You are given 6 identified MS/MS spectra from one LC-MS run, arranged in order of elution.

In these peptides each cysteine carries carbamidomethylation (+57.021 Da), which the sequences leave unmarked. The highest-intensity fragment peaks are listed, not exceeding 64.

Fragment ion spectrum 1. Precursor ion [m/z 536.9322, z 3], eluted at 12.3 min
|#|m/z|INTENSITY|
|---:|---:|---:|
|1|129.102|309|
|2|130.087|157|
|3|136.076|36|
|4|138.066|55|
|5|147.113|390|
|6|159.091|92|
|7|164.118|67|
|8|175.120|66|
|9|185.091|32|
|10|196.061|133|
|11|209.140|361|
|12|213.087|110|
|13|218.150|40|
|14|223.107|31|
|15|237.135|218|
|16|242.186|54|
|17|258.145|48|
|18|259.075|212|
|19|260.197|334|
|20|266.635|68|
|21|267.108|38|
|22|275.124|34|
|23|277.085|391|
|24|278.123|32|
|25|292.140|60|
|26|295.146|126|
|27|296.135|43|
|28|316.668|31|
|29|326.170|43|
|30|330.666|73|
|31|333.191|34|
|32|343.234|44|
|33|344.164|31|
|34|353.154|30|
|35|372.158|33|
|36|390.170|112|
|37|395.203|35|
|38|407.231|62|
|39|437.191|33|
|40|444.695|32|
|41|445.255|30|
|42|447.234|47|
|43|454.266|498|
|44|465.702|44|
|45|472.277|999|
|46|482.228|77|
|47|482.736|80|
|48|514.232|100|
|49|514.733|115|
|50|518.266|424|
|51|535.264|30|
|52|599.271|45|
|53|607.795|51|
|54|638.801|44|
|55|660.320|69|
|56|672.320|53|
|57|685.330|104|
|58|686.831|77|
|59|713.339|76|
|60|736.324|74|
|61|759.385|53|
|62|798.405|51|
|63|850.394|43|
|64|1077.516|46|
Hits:
  HVSAHGAVHHENWK | 99%
Calculated mass: 1607.7706 Da; Protein: Apyrase apy-1 (apy-1, Q19202); Residues: 201-214; Residues the ladder does not order: H1-V2, S3-A4, H10-E11
Peaks accounted for: 129.102 is y1-H2O+; 130.087 is y1-NH3+; 147.113 is y1+; 159.091 is Imm-W; 209.140 is a2+; 237.135 is b2+; 258.145 is int. VSA; 266.635 is b5++; 278.123 is int. SAH-H2O; 295.146 is b6++; 296.135 is int. SAH; 330.666 is b7++; 333.191 is y2+; 353.154 is int. SAHG; 395.203 is b4+; 447.234 is y3+; 607.795 is y10++; 638.801 is b12++; 660.320 is b7+; 686.831 is y12++; 713.339 is y5+; 759.385 is b8+; 850.394 is y6+; 1077.516 is y9+

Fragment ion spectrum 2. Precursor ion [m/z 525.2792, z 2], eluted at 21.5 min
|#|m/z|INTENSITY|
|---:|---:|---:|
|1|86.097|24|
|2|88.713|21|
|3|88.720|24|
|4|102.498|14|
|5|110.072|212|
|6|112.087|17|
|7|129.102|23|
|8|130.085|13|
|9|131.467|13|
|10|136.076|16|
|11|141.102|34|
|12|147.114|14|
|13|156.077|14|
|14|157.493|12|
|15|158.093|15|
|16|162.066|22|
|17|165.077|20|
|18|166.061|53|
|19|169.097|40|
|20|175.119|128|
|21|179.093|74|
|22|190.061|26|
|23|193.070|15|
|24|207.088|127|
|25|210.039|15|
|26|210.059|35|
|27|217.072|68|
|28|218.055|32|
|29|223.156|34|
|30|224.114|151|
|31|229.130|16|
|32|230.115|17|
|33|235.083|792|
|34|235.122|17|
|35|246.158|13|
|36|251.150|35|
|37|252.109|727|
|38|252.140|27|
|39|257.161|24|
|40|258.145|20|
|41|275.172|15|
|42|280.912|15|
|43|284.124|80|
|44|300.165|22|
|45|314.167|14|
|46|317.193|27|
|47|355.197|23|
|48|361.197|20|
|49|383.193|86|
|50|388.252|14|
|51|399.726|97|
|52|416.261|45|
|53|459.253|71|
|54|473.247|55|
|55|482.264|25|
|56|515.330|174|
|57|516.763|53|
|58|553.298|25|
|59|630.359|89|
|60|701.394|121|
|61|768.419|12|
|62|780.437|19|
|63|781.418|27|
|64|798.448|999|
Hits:
  NHPADVVAAR | 99%
Calculated mass: 1048.5414 Da; Protein: Probable endochitinase (cht-1, Q11174); Residues: 27-36; Residues the ladder does not order: N1-H2
Peaks accounted for: 110.072 is Imm-H; 112.087 is Imm-R-NH3; 141.102 is int. PA-CO; 158.093 is y1-NH3+; 169.097 is int. PA; 175.119 is y1+; 224.114 is a2+; 229.130 is y2-NH3+; 235.083 is b2-NH3+; 246.158 is y2+; 252.109 is b2+; 284.124 is int. PAD; 300.165 is y3-NH3+; 317.193 is y3+; 383.193 is int. PADV; 399.726 is y8++; 416.261 is y4+; 459.253 is y9-H2O++; 482.264 is int. PADVV; 515.330 is y5+; 516.763 is precursor-NH3++; 553.298 is int. PADVVA; 630.359 is y6+; 701.394 is y7+; 780.437 is y8-H2O+; 781.418 is y8-NH3+; 798.448 is y8+

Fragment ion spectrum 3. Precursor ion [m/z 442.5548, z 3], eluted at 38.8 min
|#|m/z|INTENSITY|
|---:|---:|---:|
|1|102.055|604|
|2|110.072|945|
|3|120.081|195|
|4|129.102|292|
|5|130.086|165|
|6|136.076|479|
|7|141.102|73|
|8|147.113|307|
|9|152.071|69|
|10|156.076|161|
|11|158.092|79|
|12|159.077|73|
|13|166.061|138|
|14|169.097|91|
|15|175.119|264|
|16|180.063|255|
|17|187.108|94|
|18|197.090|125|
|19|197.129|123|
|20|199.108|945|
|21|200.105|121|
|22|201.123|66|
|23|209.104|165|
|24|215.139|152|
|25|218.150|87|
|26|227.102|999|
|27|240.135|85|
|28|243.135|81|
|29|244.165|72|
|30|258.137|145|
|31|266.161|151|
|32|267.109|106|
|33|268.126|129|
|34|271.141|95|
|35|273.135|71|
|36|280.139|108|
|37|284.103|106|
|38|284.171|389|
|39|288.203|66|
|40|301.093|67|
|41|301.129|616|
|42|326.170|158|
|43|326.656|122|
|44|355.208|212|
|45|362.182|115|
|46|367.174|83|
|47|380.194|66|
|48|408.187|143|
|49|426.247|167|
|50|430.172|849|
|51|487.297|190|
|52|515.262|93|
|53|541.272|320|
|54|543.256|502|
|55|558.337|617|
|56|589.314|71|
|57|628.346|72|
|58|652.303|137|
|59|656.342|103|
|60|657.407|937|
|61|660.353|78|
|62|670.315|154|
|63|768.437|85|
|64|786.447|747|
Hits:
  YHELLEDAAHK | 99%
Calculated mass: 1324.6412 Da; Protein: Clustered mitochondria protein homolog (clu-1, P34466); Residues: 516-526; Residues the ladder does not order: Y1-H2
Peaks accounted for: 102.055 is Imm-E; 110.072 is Imm-H; 129.102 is y1-H2O+; 130.086 is y1-NH3+; 136.076 is Imm-Y; 147.113 is y1+; 266.161 is y2-H2O+; 271.141 is y5++; 273.135 is a2+; 280.139 is int. AAH; 284.171 is y2+; 301.129 is b2+; 326.656 is y6-H2O++; 355.208 is y3+; 362.182 is int. HEL-H2O; 380.194 is int. HEL; 426.247 is y4+; 430.172 is b3+; 515.262 is a4+; 541.272 is y5+; 543.256 is b4+; 628.346 is a5+; 652.303 is y6-H2O+; 656.342 is b5+; 670.315 is y6+

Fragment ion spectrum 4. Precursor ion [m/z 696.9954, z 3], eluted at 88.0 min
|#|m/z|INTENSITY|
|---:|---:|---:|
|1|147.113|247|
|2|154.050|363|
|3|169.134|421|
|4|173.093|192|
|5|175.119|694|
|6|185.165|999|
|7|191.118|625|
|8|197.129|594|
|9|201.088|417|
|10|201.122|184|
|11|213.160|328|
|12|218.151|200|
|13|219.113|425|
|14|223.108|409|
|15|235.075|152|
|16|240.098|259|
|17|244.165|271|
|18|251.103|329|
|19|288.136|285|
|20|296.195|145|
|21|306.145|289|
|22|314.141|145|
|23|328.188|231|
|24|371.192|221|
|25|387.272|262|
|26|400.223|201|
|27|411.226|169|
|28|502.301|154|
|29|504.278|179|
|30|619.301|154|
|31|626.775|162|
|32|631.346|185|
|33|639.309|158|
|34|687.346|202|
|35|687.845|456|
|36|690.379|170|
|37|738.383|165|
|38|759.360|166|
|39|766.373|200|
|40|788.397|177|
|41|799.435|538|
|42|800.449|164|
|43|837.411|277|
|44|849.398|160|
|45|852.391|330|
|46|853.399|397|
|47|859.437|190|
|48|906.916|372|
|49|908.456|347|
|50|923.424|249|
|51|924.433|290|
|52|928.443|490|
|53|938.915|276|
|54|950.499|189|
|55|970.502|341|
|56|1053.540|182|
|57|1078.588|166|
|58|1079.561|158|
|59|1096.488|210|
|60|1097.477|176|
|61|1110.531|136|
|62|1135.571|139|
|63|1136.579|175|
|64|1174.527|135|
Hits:
  VLDYQESHM(+15.99)GNPAEDLVR | 99%
Calculated mass: 2087.9582 Da; Protein: CHK kinase-like domain-containing protein (egc-3, O61882); Residues: 294-311; Residues the ladder does not order: V1-L2, Y4-Q5, E6-M9, G10-N11, P12-A13, L16-V17
Peaks accounted for: 175.119 is y1+; 185.165 is a2+; 213.160 is b2+; 328.188 is b3+; 387.272 is y3+; 400.223 is y7++; 502.301 is y4+; 619.301 is b5+; 631.346 is y5+; 799.435 is y7+; 906.916 is y16-CH4SO++; 938.915 is y16++; 970.502 is y9+; 1053.540 is y10-CH4SO+

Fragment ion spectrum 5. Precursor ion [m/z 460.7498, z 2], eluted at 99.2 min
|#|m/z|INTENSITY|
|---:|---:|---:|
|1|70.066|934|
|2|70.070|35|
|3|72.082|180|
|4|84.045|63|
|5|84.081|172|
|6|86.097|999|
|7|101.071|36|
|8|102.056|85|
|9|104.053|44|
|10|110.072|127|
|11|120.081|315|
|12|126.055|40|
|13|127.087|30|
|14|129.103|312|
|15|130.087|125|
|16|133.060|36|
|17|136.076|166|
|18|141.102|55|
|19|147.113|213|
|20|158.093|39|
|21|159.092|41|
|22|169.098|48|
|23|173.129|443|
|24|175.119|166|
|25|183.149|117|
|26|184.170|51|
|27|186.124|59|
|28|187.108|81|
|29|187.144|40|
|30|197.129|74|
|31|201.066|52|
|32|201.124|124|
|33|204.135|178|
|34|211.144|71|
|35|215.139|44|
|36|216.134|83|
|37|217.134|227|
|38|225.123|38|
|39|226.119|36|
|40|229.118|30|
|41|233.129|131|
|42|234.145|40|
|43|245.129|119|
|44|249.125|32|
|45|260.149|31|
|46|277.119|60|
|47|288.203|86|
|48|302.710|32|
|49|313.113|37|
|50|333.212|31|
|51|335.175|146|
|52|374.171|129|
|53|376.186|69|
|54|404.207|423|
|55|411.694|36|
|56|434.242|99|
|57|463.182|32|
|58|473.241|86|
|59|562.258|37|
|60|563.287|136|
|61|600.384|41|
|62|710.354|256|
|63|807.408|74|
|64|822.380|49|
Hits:
  LPFEVMGK | 99%
Calculated mass: 919.4837 Da; Protein: Serine/threonine-protein kinase/endoribonuclease ire-1 (ire-1, Q09499); Residues: 252-259; Residues the ladder does not order: none
Peaks accounted for: 70.066 is Imm-P; 72.082 is Imm-V; 84.045 is Imm-E-H2O; 84.081 is Imm-K-NH3; 86.097 is Imm-L/I; 102.056 is Imm-E; 104.053 is Imm-M; 120.081 is Imm-F; 129.103 is y1-H2O+; 130.087 is y1-NH3+; 147.113 is y1+; 183.149 is a2+; 186.124 is y2-H2O+; 187.108 is y2-NH3+; 201.124 is int. EV-CO; 204.135 is y2+; 211.144 is b2+; 217.134 is int. PF-CO; 229.118 is int. EV; 245.129 is int. PF; 249.125 is int. FE-CO; 277.119 is int. FE; 335.175 is y3+; 374.171 is int. PFE; 376.186 is int. FEV; 404.207 is y7++; 434.242 is y4+; 473.241 is int. PFEV; 563.287 is y5+; 710.354 is y6+; 807.408 is y7+

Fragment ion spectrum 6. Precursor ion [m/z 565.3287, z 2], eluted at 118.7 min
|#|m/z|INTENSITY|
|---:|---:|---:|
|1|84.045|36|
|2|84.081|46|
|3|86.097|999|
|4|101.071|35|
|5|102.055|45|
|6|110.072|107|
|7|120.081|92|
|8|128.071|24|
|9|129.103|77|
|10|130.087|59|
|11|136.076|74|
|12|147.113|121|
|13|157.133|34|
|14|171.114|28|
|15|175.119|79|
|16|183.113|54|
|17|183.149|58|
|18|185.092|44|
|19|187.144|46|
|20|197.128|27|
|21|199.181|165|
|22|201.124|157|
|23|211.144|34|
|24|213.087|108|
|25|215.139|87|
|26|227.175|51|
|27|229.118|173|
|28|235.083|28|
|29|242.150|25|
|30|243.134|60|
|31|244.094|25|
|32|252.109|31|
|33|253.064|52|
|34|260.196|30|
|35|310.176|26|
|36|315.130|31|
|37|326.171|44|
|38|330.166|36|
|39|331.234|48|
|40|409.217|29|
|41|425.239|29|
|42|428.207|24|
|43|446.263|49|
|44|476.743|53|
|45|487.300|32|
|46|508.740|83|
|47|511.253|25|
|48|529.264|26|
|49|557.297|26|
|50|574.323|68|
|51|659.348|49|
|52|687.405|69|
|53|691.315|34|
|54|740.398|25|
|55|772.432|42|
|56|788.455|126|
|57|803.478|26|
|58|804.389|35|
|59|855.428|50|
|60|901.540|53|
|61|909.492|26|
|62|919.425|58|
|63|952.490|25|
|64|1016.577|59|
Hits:
  IDITIQDALK | 99%
Calculated mass: 1128.6390 Da; Protein: Threonine--tRNA ligase, cytoplasmic (tars-1, P52709); Residues: 544-553; Residues the ladder does not order: none
Peaks accounted for: 84.045 is Imm-Q-NH3; 84.081 is Imm-K-NH3; 86.097 is Imm-L/I; 101.071 is Imm-Q; 129.103 is y1-H2O+; 130.087 is y1-NH3+; 147.113 is y1+; 187.144 is int. IT-CO; 197.128 is int. IT-H2O; 201.124 is a2+; 215.139 is int. IT; 229.118 is b2+; 242.150 is int. IQ; 244.094 is int. QD; 260.196 is y2+; 315.130 is int. QDA; 330.166 is int. DIT; 331.234 is y3+; 425.239 is b4-H2O+; 446.263 is y4+; 557.297 is y5-NH3+; 574.323 is y5+; 687.405 is y6+; 788.455 is y7+; 901.540 is y8+; 1016.577 is y9+

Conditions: Species listed for the study: Caenorhabditis elegans and Homo sapiens. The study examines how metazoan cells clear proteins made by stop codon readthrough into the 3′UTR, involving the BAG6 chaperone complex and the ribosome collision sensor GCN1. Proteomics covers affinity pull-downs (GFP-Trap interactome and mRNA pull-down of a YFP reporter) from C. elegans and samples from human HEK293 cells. The digestion used trypsin. Spectra were acquired by HCD fragmentation; the instrument was Q Exactive HF.